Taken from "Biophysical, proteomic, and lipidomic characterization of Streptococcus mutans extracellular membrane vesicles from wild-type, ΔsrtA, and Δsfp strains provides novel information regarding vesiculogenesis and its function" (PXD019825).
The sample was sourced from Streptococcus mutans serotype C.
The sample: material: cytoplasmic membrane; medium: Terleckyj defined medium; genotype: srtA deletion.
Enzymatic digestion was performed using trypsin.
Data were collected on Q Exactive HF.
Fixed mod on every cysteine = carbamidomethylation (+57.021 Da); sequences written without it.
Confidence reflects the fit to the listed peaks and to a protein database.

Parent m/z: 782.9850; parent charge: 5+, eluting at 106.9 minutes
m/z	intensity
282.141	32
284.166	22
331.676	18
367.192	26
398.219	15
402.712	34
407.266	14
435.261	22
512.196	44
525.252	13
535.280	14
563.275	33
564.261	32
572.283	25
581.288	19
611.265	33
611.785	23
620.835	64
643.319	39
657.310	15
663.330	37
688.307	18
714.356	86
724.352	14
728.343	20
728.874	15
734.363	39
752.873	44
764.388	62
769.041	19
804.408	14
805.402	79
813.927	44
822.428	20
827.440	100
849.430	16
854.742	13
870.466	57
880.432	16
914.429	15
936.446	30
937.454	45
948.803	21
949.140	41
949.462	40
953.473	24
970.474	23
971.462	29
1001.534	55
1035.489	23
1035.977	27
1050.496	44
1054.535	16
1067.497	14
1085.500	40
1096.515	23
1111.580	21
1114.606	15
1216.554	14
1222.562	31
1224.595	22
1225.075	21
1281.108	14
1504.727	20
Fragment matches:
284.17,y_2
398.22,y_3
657.31,y_5
728.34,y_6
970.47,y_8
1085.50,y_9
1222.56,y_10
611.79,y_10 2+
914.43,y_15 2+
1035.49,y_17 2+
1224.60,y_20 2+
1281.11,y_21 2+
948.80,y_24 3+
581.29,b_5
822.43,b_8
953.47,b_9
1067.50,b_10
563.28,b_5-H2O
564.26,b_5-NH3
282.14,b_5-H2O 2+
663.33,b_6-NH3
331.68,b_6-H2O 2+
734.36,b_7-NH3
367.19,b_7-H2O 2+
804.41,b_8-H2O
805.40,b_8-NH3
402.71,b_8-H2O 2+
936.45,b_9-NH3
1050.50,b_10-NH3
525.25,b_10-H2O 2+
949.14,y_24 3+ 13C
Sequence: QLAMHVAAMNPSVLSYKELSEEFIHDELAQMNHK
Confidence: probable, 90%
Mods: none | Formula: C171H268N46O53S3 | Calculated mass: 3909.8852 Da | Error: +0.9 ppm | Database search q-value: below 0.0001 | From protein: Elongation factor Ts (tsf, Q8DS12) | Protein's organism: Streptococcus mutans